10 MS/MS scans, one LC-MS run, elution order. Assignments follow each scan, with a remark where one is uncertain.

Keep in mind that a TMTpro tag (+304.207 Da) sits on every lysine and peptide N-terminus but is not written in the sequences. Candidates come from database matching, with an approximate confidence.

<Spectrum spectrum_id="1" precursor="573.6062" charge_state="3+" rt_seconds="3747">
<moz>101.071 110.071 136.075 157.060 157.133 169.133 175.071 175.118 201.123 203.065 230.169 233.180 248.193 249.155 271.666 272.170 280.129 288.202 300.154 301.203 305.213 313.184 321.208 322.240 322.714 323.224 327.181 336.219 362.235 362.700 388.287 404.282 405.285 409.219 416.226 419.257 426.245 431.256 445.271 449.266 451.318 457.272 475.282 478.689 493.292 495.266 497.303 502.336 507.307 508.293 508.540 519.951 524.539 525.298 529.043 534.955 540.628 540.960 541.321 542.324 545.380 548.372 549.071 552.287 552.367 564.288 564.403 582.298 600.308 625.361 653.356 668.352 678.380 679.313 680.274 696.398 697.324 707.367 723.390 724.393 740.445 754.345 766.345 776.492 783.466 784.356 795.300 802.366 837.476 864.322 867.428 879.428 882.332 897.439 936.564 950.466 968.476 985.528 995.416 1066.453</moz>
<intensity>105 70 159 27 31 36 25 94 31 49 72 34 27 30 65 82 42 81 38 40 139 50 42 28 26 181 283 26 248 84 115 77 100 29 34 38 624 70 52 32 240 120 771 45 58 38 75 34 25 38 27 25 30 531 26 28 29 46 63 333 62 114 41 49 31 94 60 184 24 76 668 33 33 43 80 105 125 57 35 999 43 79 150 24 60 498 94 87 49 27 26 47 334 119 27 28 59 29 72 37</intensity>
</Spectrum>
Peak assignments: b(4)+ (724.39), b(3)+ (653.36), y(4)+ (426.25), b(2)+ (525.30), y(8)-H3PO4+ (784.36), y(8)+ (882.33), b(1)+ (362.24), y(6)-H3PO4+ (582.30), immonium Y (136.08), whole tag (305.21), y(7)-H3PO4+ (697.32), y(9)-H3PO4+ (897.44), immonium Q (101.07), a(4)+ (696.40), y(7)+ (795.30), y(1)+ (175.12), y(2)+ (272.17), y(6)+ (680.27), a(3)+ (625.36), a(2)+ (497.30), y(9)+ (995.42), y(10)-H3PO4+ (968.48), b(4)-NH3+ (707.37), int. QAL (313.18), b(5)+ (837.48), int. SD (203.07), y(5)-H3PO4+ (495.27), y(10)+ (1066.45), int. LS (201.12), y(4)-NH3+ (409.22), y(8)-H2O+ (864.32), int. SD-CO (175.07)
What it could be:
1. GYQALSDSS[Phospho]PGPR - high
2. GYQALSDS[Phospho]SPGPR - very low
Localization is not certain.

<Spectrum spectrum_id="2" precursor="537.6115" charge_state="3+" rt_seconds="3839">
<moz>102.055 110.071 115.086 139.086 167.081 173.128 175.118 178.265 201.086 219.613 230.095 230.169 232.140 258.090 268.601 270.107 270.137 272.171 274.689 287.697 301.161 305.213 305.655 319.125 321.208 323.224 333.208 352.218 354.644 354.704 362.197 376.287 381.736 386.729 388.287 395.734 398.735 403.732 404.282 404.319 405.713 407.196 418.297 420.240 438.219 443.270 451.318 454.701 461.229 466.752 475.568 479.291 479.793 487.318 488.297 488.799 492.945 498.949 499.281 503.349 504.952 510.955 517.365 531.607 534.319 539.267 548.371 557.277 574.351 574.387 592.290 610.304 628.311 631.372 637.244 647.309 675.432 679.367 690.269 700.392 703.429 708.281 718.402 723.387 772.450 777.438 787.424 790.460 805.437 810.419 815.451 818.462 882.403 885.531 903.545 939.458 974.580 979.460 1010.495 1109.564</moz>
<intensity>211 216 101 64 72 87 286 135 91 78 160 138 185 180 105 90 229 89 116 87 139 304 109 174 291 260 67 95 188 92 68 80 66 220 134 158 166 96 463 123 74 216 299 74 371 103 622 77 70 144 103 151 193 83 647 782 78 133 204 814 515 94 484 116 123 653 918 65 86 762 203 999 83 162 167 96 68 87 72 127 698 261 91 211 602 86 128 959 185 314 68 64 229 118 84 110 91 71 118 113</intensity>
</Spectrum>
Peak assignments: y(6)-H3PO4+ (610.30), b(5)+ (790.46), b(2)+ (503.35), b(3)+ (574.39), b(4)+ (703.43), y(5)-H3PO4+ (539.27), b(5)-H2O+ (772.45), precursor-H3PO4+++ (504.95), b(1)+ (404.28), y(4)-H3PO4+ (438.22), y(8)-H3PO4+ (810.42), whole tag (305.21), y(1)+ (175.12), y(6)+ (708.28), y(5)-H3PO4++ (270.14), immonium H (110.07), immonium E (102.06), y(7)-H3PO4+ (723.39), y(6)++ (354.64), y(2)+ (232.14), y(5)++ (319.13), y(5)+ (637.24), y(3)-H3PO4+ (301.16), b(6)-H2O+ (885.53), y(10)-H3PO4+ (1010.50), precursor-H2O+++ (531.61), y(11)-H3PO4+ (1109.56), y(9)-H3PO4+ (939.46), y(6)-H3PO4++ (305.66), y(4)++ (268.60), b(7)+ (974.58), int. AE (201.09), b(6)+ (903.55), a(1)+ (376.29), y(4)-H3PO4++ (219.61), y(8)++ (454.70), y(8)-H3PO4++ (405.71), y(6)-H2O+ (690.27), a(4)+ (675.43), y(7)-H3PO4++ (362.20)
What it could be:
1. VVAESLATHS[Phospho]GR - very high

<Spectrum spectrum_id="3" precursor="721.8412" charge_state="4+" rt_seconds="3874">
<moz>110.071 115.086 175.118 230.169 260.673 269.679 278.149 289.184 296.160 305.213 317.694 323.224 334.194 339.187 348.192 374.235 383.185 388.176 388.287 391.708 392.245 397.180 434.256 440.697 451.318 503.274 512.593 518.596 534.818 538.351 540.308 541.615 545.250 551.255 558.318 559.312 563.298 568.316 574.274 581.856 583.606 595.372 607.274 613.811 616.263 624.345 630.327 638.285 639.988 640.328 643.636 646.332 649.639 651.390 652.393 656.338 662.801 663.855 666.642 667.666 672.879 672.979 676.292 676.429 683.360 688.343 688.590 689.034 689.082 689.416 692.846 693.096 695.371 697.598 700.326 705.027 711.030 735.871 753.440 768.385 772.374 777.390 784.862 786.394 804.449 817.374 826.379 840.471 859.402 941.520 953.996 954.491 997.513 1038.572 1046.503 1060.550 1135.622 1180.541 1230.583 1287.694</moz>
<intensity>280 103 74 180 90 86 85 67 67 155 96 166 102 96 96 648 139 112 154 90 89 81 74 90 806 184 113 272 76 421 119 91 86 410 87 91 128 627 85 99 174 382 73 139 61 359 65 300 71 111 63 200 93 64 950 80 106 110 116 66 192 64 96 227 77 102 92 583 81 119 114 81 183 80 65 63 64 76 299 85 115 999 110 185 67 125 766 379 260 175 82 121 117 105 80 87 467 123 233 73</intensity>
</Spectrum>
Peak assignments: y(4)+ (652.39), y(1)+ (451.32), b(12)-H3PO4++ (826.38), y(9)++ (568.32), y(9)+ (1135.62), y(2)+ (538.35), b(2)-H2O+ (551.26), y(3)+ (595.37), y(6)+ (840.47), b(3)-H2O+ (638.29), y(5)+ (753.44), immonium H (110.07), b(4)-H3PO4+ (695.37), y(7)+ (941.52), whole tag (305.21), b(9)-H3PO4++ (613.81), y(16)-H3PO4++ M+1 (954.49), y(17)-H3PO4++ (997.51), y(12)-NH3++ (772.37), b(4)-H2O++ (388.18), y(15)+++ M+1 (640.33), b(11)++ (784.86), b(9)++ (662.80), y(8)+ (1038.57), y(4)-H2O++ (317.69), b(4)-H3PO4++ (348.19), y(9)-H2O++ (559.31), b(5)-H3PO4++ (391.71), b(5)++ (440.70), y(2)-H2O++ (260.67), b(3)-H3PO4+ (558.32), y(2)++ (269.68), int. PPT-H2O (278.15), y(16)-H3PO4++ (954.00), b(4)++ (397.18), y(17)++ (1046.50), b(11)-H3PO4++ (735.87), y(15)+++ (639.99), y(3)-H2O++ (289.18), int. PPT (296.16), b(13)+++ (616.26)
What it could be:
1. S[Phospho]PSHSSSNRPFT[Phospho]PPTSTGGSK - high

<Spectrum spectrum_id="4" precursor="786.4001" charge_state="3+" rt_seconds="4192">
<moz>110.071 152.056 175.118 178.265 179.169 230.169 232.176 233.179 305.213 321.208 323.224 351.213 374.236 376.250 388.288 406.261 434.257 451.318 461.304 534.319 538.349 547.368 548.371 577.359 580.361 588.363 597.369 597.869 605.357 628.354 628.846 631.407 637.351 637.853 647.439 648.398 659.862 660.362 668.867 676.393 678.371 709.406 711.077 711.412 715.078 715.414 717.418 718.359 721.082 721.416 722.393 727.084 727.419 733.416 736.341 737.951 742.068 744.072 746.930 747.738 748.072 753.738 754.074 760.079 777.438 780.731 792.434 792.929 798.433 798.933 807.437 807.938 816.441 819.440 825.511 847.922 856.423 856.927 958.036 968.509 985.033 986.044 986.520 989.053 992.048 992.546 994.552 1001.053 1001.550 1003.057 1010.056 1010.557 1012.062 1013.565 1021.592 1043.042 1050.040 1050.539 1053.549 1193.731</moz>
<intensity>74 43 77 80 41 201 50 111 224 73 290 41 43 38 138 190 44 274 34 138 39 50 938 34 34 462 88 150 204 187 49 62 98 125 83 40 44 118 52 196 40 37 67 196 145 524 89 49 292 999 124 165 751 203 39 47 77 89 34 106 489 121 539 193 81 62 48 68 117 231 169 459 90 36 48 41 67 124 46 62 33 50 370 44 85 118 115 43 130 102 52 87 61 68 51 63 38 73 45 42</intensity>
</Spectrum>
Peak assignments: y(2)+ (548.37), y(8)-H3PO4++ (588.36), b(8)-H3PO4+ (986.52), y(1)+ (451.32), whole tag (305.21), b(3)+ (605.36), b(5)+ (733.42), b(4)+ (676.39), b(1)+ (406.26), b(2)+ (534.32), y(8)++ M+1 (637.85), b(14)-H3PO4++ M+1 (856.93), precursor-H3PO4+++ (753.74), y(8)++ (637.35), b(14)-H3PO4++ (856.42), y(3)-H3PO4+ (631.41), precursor-NH3+++ (780.73), b(11)-H3PO4++ (668.87), y(5)-H3PO4+ (825.51), int. PPR (351.21), a(4)+ (648.40), a(3)+ (577.36)
What it could be:
1. TQAAGPSS[Phospho]PPRPPT[Phospho]PK - high
2. TQAAGPS[Phospho]SPPRPPT[Phospho]PK - very low
Localization is not certain.

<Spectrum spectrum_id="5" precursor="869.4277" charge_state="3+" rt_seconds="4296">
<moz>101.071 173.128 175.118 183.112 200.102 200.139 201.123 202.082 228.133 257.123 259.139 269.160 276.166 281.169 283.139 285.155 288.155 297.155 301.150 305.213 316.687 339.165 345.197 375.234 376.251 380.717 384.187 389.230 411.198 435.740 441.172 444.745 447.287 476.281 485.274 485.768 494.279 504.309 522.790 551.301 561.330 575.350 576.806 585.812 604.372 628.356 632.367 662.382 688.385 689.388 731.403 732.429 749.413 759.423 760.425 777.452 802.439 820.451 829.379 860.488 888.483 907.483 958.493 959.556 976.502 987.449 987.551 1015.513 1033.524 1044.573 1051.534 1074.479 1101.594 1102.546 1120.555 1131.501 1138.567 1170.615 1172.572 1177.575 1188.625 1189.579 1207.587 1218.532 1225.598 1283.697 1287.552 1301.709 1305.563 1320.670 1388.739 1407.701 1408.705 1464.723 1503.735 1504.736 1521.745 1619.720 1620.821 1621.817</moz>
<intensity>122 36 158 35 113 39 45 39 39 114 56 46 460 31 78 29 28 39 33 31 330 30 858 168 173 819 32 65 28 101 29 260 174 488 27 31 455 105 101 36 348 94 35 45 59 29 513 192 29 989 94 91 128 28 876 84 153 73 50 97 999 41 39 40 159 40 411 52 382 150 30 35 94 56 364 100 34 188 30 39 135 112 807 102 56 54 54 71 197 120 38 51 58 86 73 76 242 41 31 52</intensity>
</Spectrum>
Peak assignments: b(8)+ (888.48), b(6)+ (689.39), b(7)+ (760.43), y(13)-H3PO4+ (1207.59), b(5)+ (632.37), y(4)+ (476.28), y(2)+ (276.17), b(9)+ (987.55), y(11)-H3PO4+ (1033.52), y(12)-H3PO4+ (1120.56), b(4)+ (561.33), y(17)-H3PO4+ (1521.75), y(13)+ (1305.56), y(6)+ (662.38), b(12)-H2O+ (1170.62), b(2)+ (447.29), b(1)+ (376.25), y(3)+ (375.23), y(10)-H3PO4+ (976.50), y(1)+ (175.12), y(8)-H2O+ (802.44), b(10)+ (1044.57), b(12)+ (1188.63), y(7)+ (749.41), immonium Q (101.07), y(14)-H3PO4+ (1320.67), int. GAQ (257.12), int. AQ (200.10), b(3)+ (504.31), y(12)+ (1218.53), y(11)+ (1131.50), a(8)+ (860.49), y(7)-H2O+ (731.40), b(11)+ (1101.59), y(5)+ (575.35), a(7)+ (732.43), y(16)-H3PO4+ (1464.72), y(8)+ (820.45), b(13)+ (1301.71), a(5)+ (604.37), y(15)-H3PO4+ M+1 (1408.71), y(2)-NH3+ (259.14), b(13)-H2O+ (1283.70), y(13)-H2O+ (1287.55), y(18)-H3PO4+ M+1 (1621.82), y(15)-H3PO4+ (1407.70), int. SI (201.12), y(17)+ (1619.72), y(9)+ (907.48), a(9)+ (959.56), int. QV (228.13), int. GGS (202.08), int. QV-CO (200.14), b(14)+ (1388.74), int. SI-CO (173.13), int. SI-H2O (183.11), y(10)+ (1074.48), int. VGGS (301.15), whole tag (305.21), y(18)-H3PO4+ (1620.82), int. QVG (285.16), int. SIS (288.16)
What it could be:
1. AAGGAGAQVGGSISSGS[Phospho]SASSVTVTR - low
2. AAGGAGAQVGGSISSGSS[Phospho]ASSVTVTR - very low
3. AAGGAGAQVGGSISSGSSAS[Phospho]SVTVTR - very low
Localization is not certain.

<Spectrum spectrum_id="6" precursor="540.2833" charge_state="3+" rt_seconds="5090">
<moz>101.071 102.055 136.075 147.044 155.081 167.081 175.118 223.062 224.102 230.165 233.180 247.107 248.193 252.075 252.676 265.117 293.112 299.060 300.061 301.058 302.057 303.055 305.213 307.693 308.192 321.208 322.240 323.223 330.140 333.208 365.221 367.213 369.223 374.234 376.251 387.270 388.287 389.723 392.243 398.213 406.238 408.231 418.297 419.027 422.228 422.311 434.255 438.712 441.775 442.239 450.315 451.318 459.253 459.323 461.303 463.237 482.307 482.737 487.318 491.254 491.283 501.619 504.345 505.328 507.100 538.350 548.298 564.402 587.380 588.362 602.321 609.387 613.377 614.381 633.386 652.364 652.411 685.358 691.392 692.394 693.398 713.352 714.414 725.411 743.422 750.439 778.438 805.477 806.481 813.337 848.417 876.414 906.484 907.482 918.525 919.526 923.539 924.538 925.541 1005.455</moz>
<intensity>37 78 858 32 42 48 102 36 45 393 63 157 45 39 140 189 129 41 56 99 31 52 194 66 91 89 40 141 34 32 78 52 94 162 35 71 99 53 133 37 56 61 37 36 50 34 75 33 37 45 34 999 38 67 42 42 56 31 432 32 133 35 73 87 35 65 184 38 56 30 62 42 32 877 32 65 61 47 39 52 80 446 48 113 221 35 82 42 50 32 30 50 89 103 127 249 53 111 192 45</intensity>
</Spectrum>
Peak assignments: y(1)+ (451.32), y(2)+ (614.38), immonium Y (136.08), b(3)+ (713.35), b(2)-H3PO4+ (487.32), y(3)+ (743.42), whole tag (305.21), int. YE-CO (265.12), int. YE (293.11), y(3)-H2O+ (725.41), b(5)-H3PO4+ (907.48), y(4)+ (906.48), b(4)-H3PO4+ (778.44), immonium E (102.06), y(2)++ (307.69), b(4)+ (876.41), a(3)+ (685.36), b(5)+ (1005.46), immonium Q (101.07), a(4)+ (848.42)
What it could be:
1. S[Phospho]LQYEYK - very high

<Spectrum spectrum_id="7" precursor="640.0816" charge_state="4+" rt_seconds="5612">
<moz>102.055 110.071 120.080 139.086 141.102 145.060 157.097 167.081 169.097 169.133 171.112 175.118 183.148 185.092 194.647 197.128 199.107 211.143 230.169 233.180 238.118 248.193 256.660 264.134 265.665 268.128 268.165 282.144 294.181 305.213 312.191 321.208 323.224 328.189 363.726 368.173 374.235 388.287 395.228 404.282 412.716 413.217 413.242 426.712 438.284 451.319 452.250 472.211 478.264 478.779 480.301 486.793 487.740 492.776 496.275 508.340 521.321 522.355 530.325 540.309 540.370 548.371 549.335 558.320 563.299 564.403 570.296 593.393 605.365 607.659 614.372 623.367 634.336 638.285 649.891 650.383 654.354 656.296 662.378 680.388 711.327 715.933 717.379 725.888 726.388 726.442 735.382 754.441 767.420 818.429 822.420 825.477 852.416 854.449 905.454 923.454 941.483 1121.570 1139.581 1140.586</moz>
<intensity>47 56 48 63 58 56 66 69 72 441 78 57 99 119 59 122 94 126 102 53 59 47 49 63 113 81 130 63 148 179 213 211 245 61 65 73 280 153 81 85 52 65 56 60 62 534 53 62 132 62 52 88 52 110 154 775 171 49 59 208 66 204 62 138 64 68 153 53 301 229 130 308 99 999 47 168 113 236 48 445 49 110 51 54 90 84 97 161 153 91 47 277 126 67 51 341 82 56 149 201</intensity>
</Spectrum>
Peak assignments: b(3)-H2O+ (638.29), y(2)+ (508.34), y(1)+ (451.32), y(4)+ (680.39), int. PV-CO (169.13), b(6)+ (923.45), y(3)+ (623.37), b(6)-H3PO4+ (825.48), b(3)+ (656.30), y(3)++ (312.19), y(9)+ M+1 (1140.59), whole tag (305.21), b(5)-H3PO4+ (754.44), int. PSPLT (496.28), y(9)++ (570.30), y(5)+ (767.42), y(9)+ (1139.58), b(3)-H3PO4+ (558.32), int. PVA (268.17), b(5)+ (852.42), int. PL (211.14), int. PV (197.13), int. PS (185.09), int. PL-CO (183.15), int. TP (199.11), y(12)++ M+1 (726.39), y(7)+ (941.48), int. PSPL (395.23), int. VA (171.11), int. AP (169.10), int. PS-H2O (167.08), y(6)+ (854.45), int. PS-CO (157.10), int. PSP (282.14), int. PSP-H2O (264.13), b(1)+ (472.21), int. AP-CO (141.10), int. SG (145.06), y(9)-H2O+ (1121.57), y(12)++ (725.89), int. PSPVA (452.25), y(12)-NH3++ (717.38), y(4)-H2O+ (662.38)
What it could be:
1. S[Phospho]PSPVAPSPLTPTSSSGDGK - very high

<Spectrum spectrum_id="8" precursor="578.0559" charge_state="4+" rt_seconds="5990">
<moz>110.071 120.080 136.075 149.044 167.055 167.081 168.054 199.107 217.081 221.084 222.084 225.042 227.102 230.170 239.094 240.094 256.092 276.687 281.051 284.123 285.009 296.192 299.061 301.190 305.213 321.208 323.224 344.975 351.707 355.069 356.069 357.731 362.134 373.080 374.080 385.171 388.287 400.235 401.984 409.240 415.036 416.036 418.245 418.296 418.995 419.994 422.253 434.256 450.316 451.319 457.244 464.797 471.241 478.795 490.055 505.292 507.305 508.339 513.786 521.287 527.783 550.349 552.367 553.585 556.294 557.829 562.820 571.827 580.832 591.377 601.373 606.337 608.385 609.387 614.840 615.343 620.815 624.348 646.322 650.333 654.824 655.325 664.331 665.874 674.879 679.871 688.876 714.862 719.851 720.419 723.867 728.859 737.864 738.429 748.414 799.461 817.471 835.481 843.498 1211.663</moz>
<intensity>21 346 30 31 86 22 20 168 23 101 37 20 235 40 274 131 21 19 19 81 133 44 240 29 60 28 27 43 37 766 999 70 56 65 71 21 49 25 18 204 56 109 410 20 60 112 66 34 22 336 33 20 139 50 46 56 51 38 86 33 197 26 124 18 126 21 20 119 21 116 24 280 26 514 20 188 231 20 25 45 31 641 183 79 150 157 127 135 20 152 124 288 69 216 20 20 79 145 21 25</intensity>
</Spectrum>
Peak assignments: b(9)-H2O++ (655.33), y(3)+ (609.39), y(5)++ (418.25), immonium F (120.08), y(1)+ (451.32), b(10)-H2O++ (728.86), int. PE (227.10), b(8)++ (620.82), y(4)+ (738.43), y(5)-H2O++ (409.24), b(6)++ (527.78), b(9)-H3PO4++ (615.34), b(9)++ (664.33), int. PE-CO (199.11), y(4)-H2O+ (720.42), y(5)+ (835.48), b(5)++ (471.24), b(10)-H3PO4++ (688.88), b(7)++ (556.29), y(2)+ (552.37), b(8)-H3PO4++ (571.83), y(3)-H2O+ (591.38), int. PEG (284.12), y(5)-H2O+ (817.47), b(4)-H3PO4++ (357.73), b(10)++ (737.86), b(5)-H3PO4++ (422.25), whole tag (305.21), b(7)-H3PO4++ (507.31), b(6)-H3PO4++ (478.80), y(3)-H2O++ (296.19), b(3)-H3PO4++ (301.19), b(3)-H3PO4+ (601.37), int. ES (217.08), int. PEGT (385.17), b(5)-H3PO4+ (843.50), y(2)++ (276.69)
What it could be:
1. RAS[Phospho]LEIGESFPEGTK - very high

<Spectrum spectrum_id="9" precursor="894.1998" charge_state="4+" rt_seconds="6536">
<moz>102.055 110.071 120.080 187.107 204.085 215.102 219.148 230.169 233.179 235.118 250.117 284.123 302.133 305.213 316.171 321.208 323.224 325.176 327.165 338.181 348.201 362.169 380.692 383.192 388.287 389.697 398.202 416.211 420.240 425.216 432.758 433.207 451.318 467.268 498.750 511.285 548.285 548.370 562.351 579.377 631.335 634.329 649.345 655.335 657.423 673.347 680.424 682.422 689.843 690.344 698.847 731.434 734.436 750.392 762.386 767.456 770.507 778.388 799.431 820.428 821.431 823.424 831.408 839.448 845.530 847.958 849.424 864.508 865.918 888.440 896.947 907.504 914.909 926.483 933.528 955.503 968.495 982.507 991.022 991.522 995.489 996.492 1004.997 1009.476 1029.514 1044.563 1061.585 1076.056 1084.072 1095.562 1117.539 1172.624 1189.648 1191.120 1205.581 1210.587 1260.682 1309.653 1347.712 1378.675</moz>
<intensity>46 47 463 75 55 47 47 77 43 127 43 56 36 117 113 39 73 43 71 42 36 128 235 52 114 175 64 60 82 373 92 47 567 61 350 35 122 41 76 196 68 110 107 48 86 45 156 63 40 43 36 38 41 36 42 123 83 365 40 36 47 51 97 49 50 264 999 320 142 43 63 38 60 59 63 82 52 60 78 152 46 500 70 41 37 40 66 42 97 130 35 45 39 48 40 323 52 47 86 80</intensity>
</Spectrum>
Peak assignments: b(5)+ (849.42), y(1)+ (451.32), b(6)+ (996.49), immonium F (120.08), b(4)+ (778.39), b(8)+ (1210.59), y(5)+ (864.51), y(13)-H3PO4++ (847.96), y(2)+ (579.38), y(3)+ (680.42), y(16)-H3PO4++ M+1 (991.52), b(7)+ (1095.56), int. FVD (362.17), int. PH (235.12), y(4)+ (767.46), whole tag (305.21), int. PHLSAQ (634.33), b(3)+ (649.35), y(18)-H3PO4++ (1084.07), b(5)-H2O+ (831.41), y(5)++ (432.76), y(10)-H3PO4+ (1347.71), b(1)+ (420.24), y(15)-H3PO4++ (955.50), b(10)-H2O+ (1378.68), y(16)-H3PO4++ (991.02), y(2)-NH3+ (562.35), int. VS (187.11), b(3)-H2O+ (631.34), y(7)-H3PO4+ (1061.59), y(6)-H3PO4+ (933.53), y(13)++ (896.95), y(6)-H3PO4++ (467.27), int. TEA-H2O (284.12), y(9)-H3PO4+ (1260.68), a(6)+ (968.50), y(20)-H3PO4++ (1191.12), a(5)+ (821.43), int. VD (215.10), int. AFVD (433.21), immonium H (110.07), b(9)+ (1309.65), immonium E (102.06), y(15)-H2O++ (995.49), y(13)-NH3++ (888.44), int. HLS (338.18), y(12)-H3PO4++ (799.43), y(8)-H3PO4+ (1189.65), int. PHL (348.20), int. TEA (302.13), a(4)+ (750.39)
What it could be:
1. DQTEAFVDVSVASQPHLSAQQS[Phospho]PSTQK - very high

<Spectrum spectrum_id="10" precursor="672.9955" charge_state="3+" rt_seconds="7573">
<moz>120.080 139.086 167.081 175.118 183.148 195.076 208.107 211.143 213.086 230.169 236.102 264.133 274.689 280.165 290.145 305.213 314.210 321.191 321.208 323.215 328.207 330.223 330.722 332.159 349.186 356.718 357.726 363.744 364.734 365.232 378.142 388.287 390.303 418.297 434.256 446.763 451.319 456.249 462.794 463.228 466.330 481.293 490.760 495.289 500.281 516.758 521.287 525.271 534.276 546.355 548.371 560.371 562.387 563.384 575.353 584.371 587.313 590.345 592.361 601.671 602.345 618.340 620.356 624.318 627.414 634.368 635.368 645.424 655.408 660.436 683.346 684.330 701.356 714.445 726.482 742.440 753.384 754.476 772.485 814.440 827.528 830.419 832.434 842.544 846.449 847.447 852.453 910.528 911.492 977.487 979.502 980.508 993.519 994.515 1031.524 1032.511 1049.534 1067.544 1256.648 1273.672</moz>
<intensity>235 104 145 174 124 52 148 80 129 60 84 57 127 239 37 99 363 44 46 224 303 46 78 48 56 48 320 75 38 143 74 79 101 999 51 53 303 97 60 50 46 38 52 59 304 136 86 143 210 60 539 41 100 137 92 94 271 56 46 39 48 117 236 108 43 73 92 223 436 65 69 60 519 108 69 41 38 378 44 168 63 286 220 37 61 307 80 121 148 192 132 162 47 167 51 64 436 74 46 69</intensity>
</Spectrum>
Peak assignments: b(1)+ (418.30), y(6)+ (701.36), b(4)-H3PO4+ (655.41), b(5)-H3PO4+ (754.48), y(4)+ (500.28), y(5)+ (587.31), y(10)-H3PO4++ (534.28), y(1)+ (175.12), y(7)+ (814.44), y(9)-H3PO4+ (980.51), y(8)+ (911.49), a(1)+ (390.30), whole tag (305.21), y(8)++ (456.25), b(3)-H3PO4+ (584.37), b(5)+ (852.45), int. S[Phospho]PL (378.14), y(10)-H3PO4+ (1067.54), y(6)-H2O+ (683.35), y(6)-NH3+ (684.33), y(9)-H3PO4++ (490.76), b(4)+ (753.38), y(2)+ (290.15)
What it could be:
1. IPS[Phospho]AVSS[Phospho]PLNSPLDR - very high

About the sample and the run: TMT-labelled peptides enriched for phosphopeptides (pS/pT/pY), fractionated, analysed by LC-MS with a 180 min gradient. Sample details: fraction: 1. Protease used: trypsin. Precursors were fragmented using HCD.